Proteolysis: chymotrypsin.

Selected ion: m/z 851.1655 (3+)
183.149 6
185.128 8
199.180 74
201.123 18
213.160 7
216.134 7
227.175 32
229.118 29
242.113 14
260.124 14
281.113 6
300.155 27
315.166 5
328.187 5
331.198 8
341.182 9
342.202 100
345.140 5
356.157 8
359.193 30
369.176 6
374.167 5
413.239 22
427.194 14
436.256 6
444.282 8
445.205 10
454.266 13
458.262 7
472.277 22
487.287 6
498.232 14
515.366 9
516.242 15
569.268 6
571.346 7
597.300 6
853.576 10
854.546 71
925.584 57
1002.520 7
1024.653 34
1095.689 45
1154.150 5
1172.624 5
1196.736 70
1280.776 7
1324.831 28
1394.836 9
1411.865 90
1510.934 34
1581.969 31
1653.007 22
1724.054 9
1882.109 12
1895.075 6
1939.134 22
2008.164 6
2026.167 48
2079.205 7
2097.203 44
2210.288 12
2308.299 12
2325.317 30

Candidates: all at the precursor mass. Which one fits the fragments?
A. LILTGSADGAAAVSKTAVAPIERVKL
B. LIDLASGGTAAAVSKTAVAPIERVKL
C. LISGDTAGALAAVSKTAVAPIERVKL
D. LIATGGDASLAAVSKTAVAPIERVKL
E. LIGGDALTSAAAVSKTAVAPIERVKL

Answer: B (LIDLASGGTAAAVSKTAVAPIERVKL). b and y ions with a match: 14 for A, 20 for B, 13 for C, 13 for D and 14 for E.

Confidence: firm, 99%
Annotation: 342.202 = b3; 1411.865 = y13; 199.180 = a2; 854.546 = y7; 1196.736 = y11; 925.584 = y8; 2026.167 = y21; 1095.689 = y10; 2097.203 = y22; 1024.653 = y9; 1510.934 = y14; 227.175 = b2; 1581.969 = y15; 2325.317 = y24; 229.118 = int. ID; 1324.831 = y12; 300.155 = int. DLA; 1939.134 = y20; 1653.007 = y16; 413.239 = int. IDLA; 201.123 = int. ID-CO; 2308.299 = y24-NH3; 2210.288 = y23; 1882.109 = y19; 1724.054 = y17; 515.366 = y4; 1394.836 = y13-NH3; 185.128 = int. LA; 2079.205 = y22-H2O; 216.134 = int. SK; 2008.164 = y21-H2O; 315.166 = int. TAAA; 1154.150 = y24-H2O++